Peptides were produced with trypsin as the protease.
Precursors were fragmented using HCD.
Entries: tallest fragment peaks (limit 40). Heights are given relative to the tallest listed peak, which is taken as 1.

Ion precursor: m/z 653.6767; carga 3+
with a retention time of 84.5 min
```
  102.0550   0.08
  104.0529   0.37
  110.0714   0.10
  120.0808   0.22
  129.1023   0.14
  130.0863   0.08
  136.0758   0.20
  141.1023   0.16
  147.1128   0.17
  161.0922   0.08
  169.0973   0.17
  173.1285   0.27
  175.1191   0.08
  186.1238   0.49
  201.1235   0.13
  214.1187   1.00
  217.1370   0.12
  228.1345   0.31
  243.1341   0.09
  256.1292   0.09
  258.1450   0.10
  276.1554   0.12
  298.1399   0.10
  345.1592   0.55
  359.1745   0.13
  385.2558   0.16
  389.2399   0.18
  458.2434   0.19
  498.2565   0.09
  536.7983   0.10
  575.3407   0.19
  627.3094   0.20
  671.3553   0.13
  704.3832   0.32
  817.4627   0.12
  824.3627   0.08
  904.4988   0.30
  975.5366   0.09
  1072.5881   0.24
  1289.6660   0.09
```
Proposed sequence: [Carbamyl]-GLMLNVTDPASIESVLEK
Match confidence: good
PTMs: carbamylation on the N-terminus
Error: +2.7 ppm
Explained intensity: 82%
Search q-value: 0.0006
Order not fixed by the main ion series: G1-L2, N5-V6, T7-D8, S14-V15
Ions assigned: 102.0550 Imm-E, 104.0529 Imm-M, 129.1023 y1-H2O, 130.0863 y1-NH3, 141.1023 internal PA-CO, 147.1128 y1, 169.0973 internal PA, 173.1285 internal VT-CO, 186.1238 a2, 201.1235 internal VT, 214.1187 b2, 228.1345 internal LN, 243.1341 internal IE, 256.1292 internal PAS, 258.1450 y2-H2O, 276.1554 y2, 345.1592 b3, 359.1745 internal MLN, 389.2399 y3, 458.2434 b4, 498.2565 internal PASIE, 536.7983 y10²⁺, 575.3407 y5, 671.3553 b6, 704.3832 y6, 817.4627 y7, 904.4988 y8, 975.5366 y9, 1072.5881 y10